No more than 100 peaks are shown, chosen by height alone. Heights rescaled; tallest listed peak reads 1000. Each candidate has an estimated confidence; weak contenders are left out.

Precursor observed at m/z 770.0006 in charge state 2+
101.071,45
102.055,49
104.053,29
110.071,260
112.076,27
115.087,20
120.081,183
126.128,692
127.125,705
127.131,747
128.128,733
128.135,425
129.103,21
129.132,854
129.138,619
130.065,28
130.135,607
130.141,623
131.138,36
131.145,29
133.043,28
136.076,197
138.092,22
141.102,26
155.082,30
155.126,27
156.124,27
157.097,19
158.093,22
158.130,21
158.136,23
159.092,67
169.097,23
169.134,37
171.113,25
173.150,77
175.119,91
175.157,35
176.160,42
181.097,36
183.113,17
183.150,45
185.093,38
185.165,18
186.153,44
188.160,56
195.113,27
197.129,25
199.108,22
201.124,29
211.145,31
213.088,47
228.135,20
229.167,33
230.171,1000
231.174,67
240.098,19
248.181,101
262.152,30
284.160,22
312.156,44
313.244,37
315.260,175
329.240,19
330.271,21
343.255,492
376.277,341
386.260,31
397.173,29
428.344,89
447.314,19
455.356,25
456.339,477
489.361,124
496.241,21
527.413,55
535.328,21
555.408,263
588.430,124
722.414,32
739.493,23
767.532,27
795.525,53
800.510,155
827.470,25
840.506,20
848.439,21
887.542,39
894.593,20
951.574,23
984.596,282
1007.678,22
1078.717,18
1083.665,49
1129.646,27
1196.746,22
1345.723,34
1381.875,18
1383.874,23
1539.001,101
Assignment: [+229.1629]-LIVPSPDVLK[+229.1629] (very strong, 99%)
Mods: a TMT 6/10/11-plex tag on the N-terminus and a TMT 6/10/11-plex tag on K10 | Calculated mass: 1537.9849 Da | Precursor mass error: +1.1 ppm | Intensity explained: 80% | Backbone bonds with an ion: 8 of 9 | Protein: Bromodomain adjacent to zinc finger domain protein 2B (BAZ2B, Q9UIF8) | Taxon: Homo sapiens | Observed mass: 1537.987 Da
Peak identities:
376.277  y1
489.361  y2
588.430  y3
800.510  y5
887.542  y6
984.596  y7
1083.665  y8
1196.746  y9
343.255  b1
456.339  b2
555.408  b3
739.493  b5
951.574  b7
315.260  a1
428.344  a2
527.413  a3
1539.001  prec
157.097  int PS-28
169.134  int VP-28
185.093  int PS
197.129  int VP
213.088  int PD
284.160  int VPS
312.156  int PDV
397.173  int PSPD
496.241  int PSPDV
230.171  whole tag
126.128  reporter ion
127.125  reporter ion
127.131  reporter ion
128.128  reporter ion
128.135  reporter ion
129.132  reporter ion
129.138  reporter ion
130.135  reporter ion
130.141  reporter ion
131.138  reporter ion
131.145  reporter ion
231.174  whole tag isotope

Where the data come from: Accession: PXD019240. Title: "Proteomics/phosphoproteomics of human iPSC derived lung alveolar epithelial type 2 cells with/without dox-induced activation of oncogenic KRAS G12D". In terms of species, the sample is from Homo sapiens. Protease used: trypsin. Measurements were performed with Q Exactive HF-X as the instrument. These are deconvoluted peaks, so an ion of higher charge, the precursor included, can appear at its 1+ m/z.